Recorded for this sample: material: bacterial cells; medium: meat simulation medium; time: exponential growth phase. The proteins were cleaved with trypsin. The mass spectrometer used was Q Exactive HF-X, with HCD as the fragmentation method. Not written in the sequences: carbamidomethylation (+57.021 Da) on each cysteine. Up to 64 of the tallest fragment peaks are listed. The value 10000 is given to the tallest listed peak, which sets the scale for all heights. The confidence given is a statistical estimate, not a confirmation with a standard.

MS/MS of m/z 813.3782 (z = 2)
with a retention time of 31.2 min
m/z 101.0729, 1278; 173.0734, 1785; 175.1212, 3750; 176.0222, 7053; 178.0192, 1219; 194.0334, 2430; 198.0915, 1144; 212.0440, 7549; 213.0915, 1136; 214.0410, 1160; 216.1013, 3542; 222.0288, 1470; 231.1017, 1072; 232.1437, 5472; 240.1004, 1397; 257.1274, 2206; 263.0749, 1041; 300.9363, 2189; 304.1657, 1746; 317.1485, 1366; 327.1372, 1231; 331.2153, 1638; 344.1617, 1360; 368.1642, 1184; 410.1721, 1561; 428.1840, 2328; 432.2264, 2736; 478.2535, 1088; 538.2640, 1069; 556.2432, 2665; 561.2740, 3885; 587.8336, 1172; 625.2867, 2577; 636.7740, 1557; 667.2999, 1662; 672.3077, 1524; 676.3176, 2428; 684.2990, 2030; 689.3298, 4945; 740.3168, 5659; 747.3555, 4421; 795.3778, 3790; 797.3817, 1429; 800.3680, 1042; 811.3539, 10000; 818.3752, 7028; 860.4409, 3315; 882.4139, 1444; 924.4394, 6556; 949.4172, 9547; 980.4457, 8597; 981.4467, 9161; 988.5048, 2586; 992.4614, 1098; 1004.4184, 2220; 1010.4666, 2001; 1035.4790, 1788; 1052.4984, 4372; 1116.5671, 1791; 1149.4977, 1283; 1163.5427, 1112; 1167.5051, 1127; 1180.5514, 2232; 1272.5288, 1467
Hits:
- ETSQQQLADM[+15.9949]M[+15.9949]VGR [0.99]
Theoretical neutral mass: 1624.7185 Da
Precursor error: +14.3 ppm
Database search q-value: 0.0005
Protein: ABC transporter ATP-binding protein (RAK27_06520, A0AAW9K4L2)
Location: 220-233
Protein's organism: Carnobacterium maltaromaticum
Observed mass: 1624.742 Da
Order taken from the database: E1-T2, S3-Q4
Assigned peaks: y7 811.3539; y8 924.4394; y6 740.3168; y2 232.1437; y12-H2O++ 689.3298; y7-CH4SO 747.3555; y9 1052.4984; y1 175.1212; y8-CH4SO 860.4409; b5-H2O 556.2432; y9-CH4SO 988.5048; y5 625.2867; y6-CH4SO 676.3176; b4-H2O 428.1840; y10 1180.5514; b6-H2O 684.2990; y10-CH4SO 1116.5671; y9-NH3 1035.4790; y3 331.2153; b7-H2O 797.3817; int(TSQ) 317.1485; int(SQQ) 344.1617; Q immonium 101.0729; b2-H2O 213.0915; y10-NH3 1163.5427; y4 478.2535; b2 231.1017